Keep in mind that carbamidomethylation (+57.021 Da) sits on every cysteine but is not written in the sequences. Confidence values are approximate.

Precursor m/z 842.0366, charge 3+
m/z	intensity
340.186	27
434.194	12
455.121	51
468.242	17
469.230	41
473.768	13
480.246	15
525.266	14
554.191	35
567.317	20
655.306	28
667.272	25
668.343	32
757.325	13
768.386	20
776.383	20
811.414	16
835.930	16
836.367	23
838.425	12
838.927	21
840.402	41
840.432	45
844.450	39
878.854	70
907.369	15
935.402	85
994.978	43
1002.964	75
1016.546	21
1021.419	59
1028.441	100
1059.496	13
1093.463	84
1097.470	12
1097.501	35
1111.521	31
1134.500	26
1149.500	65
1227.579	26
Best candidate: (+26)-EALEWLDENQNSEKEEYDEK (confidence 40%)
Observed mass: 2523.088 Da
Annotation:
y16^2	1028.441
y15^2	935.402
y14^2	878.854
y18^2	1149.500
b4	469.230
b5	655.306
b3	340.186
precursor-NH3^3	836.367
b6	768.386

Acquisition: The origin of the sample is Arabidopsis thaliana. Experimental condition: extract: IgG bead affinity purification, in-gel tryptic digest. The proteins underwent trypsin digestion. Instrument for these spectra: maXis.